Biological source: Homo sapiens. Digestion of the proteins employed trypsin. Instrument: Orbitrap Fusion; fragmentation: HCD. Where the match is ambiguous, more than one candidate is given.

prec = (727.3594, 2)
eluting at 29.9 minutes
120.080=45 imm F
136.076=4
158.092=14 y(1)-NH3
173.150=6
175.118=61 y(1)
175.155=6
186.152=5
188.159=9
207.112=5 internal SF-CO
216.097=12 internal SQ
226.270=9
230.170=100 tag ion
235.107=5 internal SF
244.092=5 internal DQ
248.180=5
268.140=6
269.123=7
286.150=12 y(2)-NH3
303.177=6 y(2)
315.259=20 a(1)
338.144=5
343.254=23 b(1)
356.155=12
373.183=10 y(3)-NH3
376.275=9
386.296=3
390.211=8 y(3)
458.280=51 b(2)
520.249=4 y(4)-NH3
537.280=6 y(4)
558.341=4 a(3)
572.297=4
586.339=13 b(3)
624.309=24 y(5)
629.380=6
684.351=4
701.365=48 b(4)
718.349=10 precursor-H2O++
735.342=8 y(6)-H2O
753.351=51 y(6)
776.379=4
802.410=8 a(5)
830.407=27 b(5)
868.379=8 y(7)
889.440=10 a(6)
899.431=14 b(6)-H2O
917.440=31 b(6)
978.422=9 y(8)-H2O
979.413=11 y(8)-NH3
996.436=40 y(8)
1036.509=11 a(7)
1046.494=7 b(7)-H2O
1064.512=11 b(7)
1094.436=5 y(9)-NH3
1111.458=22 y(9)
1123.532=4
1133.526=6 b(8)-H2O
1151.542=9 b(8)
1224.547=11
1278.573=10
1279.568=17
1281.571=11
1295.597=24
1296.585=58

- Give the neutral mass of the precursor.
  1452.704 Da, found by subtracting 1.00728 from the m/z and multiplying the difference by 2.

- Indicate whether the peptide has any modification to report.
  Yes. Reportable: a TMT 6/10/11-plex tag on the N-terminus.

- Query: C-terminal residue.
  R = arginine.

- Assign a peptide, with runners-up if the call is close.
  [TMT6plex]-LDQDESFSQR
Match confidence: very strong

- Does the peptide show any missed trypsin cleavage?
  Missed cleavages: none.

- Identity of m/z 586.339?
  m/z 586.339 = b(3); the first 3 residues (LDQ), charge 1+.

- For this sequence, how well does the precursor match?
  A theoretical m/z of 727.3597 puts the error at -0.4 ppm.